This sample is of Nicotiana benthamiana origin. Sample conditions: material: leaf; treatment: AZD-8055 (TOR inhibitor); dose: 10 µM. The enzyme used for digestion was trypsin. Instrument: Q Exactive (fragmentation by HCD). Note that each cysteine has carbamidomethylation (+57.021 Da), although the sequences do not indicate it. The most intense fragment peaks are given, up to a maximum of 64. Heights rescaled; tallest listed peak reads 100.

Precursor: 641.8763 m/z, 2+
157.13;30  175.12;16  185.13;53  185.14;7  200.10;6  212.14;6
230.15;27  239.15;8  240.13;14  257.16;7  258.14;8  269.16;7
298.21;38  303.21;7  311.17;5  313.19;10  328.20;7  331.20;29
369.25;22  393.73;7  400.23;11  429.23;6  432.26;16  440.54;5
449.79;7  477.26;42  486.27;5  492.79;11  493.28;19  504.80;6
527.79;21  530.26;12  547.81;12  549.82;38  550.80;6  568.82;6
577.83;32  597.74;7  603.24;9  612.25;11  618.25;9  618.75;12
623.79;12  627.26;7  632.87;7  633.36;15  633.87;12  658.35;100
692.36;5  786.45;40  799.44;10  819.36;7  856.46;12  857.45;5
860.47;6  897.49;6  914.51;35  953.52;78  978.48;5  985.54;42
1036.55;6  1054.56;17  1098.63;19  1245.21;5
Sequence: ALLAQKPEERK (99%)
Modified residues: none
Elemental formula: C56H99N17O17
Precursor mass error: -1.9 ppm
Intensity explained: 48%
Backbone bonds with an ion: 8 of 10
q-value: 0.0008
Explained peaks: [(303.21, "y2"), (432.26, "y3"), (658.35, "y5"), (786.45, "y6"), (393.73, "y6^2+"), (914.51, "y7"), (985.54, "y8"), (493.28, "y8^2+"), (1098.63, "y9"), (549.82, "y9^2+"), (185.13, "b2"), (298.21, "b3"), (369.25, "b4"), (568.82, "b10^2+"), (157.13, "a2"), (632.87, "p-H2O^2+"), (200.10, "int. AQ"), (257.16, "int. QK"), (313.19, "int. LAQ"), (328.20, "int. AQK")]